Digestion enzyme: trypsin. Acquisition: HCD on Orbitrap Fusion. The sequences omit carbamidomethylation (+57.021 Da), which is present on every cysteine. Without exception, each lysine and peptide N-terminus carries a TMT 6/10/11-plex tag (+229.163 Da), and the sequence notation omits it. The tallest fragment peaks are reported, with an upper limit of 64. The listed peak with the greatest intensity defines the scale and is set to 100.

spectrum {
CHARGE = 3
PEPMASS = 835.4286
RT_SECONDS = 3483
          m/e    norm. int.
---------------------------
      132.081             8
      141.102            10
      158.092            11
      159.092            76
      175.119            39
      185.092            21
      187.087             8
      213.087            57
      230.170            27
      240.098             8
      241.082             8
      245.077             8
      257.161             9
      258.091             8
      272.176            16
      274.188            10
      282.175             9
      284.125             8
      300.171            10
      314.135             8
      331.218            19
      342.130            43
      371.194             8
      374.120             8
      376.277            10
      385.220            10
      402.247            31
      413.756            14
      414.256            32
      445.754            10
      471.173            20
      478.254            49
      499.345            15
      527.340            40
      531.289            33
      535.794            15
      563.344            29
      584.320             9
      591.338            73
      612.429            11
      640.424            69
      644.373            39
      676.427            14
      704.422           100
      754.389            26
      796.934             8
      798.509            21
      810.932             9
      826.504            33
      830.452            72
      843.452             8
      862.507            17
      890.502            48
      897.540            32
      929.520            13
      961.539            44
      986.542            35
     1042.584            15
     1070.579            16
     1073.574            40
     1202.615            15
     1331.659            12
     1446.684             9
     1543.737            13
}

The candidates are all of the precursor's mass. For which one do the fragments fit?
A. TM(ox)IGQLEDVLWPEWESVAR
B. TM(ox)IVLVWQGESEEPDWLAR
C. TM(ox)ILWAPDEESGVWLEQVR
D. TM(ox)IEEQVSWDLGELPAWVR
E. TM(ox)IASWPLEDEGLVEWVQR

Choice C (TM(ox)ILWAPDEESGVWLEQVR).

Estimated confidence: 99%
Matched peaks: 158.092 = y1-NH3, 159.092 = immonium W, 175.119 = y1, 185.092 = PD-CO internal, 213.087 = PD internal, 230.170 = cleaved tag, 245.077 = DE internal, 257.161 = y2-NH3, 272.176 = LW-CO internal, 274.188 = y2, 284.125 = APD internal, 300.171 = LW internal, 331.218 = b1, 342.130 = PDE internal, 371.194 = LEQ internal, 374.120 = DEE internal, 385.220 = y3-NH3, 402.247 = y3, 414.256 = b2-CH4SO, 471.173 = PDEE internal, 478.254 = b2, 527.340 = b3-CH4SO, 531.289 = y4, 563.344 = a3, 591.338 = b3, 640.424 = b4-CH4SO, 644.373 = y5, 676.427 = a4, 704.422 = b4, 826.504 = b5-CH4SO, 830.452 = y6, 862.507 = a5, 890.502 = b5, 897.540 = b6-CH4SO, 929.520 = y7, 961.539 = b6, 986.542 = y8, 1073.574 = y9, 1202.615 = y10, 1331.659 = y11, 1446.684 = y12, 1543.737 = y13